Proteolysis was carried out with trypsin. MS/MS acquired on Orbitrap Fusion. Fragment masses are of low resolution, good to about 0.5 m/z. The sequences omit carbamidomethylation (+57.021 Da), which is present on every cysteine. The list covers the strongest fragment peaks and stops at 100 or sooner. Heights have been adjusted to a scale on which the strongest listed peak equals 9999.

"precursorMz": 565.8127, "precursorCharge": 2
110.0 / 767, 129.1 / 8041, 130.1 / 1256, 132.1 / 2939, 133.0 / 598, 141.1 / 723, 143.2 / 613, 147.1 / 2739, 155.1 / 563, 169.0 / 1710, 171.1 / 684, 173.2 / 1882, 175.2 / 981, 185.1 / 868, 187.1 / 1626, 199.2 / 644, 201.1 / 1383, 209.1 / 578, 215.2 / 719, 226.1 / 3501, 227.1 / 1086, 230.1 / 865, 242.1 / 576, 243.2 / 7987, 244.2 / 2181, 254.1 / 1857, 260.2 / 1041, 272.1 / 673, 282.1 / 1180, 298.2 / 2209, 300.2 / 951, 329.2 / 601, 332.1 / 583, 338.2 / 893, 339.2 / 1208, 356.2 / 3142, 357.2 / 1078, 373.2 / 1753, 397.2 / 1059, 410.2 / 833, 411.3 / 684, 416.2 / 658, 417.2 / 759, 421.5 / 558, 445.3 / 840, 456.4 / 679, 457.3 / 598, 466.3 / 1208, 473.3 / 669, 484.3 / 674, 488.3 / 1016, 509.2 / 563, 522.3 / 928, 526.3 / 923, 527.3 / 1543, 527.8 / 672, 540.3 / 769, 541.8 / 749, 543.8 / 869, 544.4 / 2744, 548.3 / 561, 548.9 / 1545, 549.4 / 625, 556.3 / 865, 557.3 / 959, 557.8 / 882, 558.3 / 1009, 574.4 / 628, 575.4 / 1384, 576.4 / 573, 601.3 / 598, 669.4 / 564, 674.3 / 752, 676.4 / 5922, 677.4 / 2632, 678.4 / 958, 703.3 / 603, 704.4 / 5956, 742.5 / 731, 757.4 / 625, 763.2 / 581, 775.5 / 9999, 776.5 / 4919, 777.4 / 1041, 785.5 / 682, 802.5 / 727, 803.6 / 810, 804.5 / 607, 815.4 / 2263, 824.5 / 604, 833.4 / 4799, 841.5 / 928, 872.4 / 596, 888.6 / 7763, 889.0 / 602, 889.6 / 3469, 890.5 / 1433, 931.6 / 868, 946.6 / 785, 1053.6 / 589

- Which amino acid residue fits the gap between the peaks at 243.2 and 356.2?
  Measured gap 113.0 versus residue mass 113.1: a match to leucine or isoleucine (L/I).

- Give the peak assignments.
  [(175.2, "y1 +R"), (417.2, "y3 +LE"), (488.3, "y4 +A"), (575.4, "y5 +S"), (676.4, "y6 +T"), (775.5, "y7 +V"), (888.6, "y8 +I"), (243.2, "b2 +NQ"), (356.2, "b3 +I"), (556.3, "b5 +VT"), (757.4, "y7-H2O"), (226.1, "b2-NH3"), (338.2, "b3-H2O"), (339.2, "b3-NH3"), (215.2, "a2"), (357.2, "b3 iso1"), (576.4, "y5 iso1"), (677.4, "y6 iso1"), (776.5, "y7 iso1")]

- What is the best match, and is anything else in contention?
  - NQIVTSALER (0.99)

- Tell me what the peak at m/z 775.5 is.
  It is y7 at m/z 775.5: the last 7 residues (VTSALER), charge 1+.

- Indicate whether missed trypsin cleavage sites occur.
  None.

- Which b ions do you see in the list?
  b2, b3 and b5.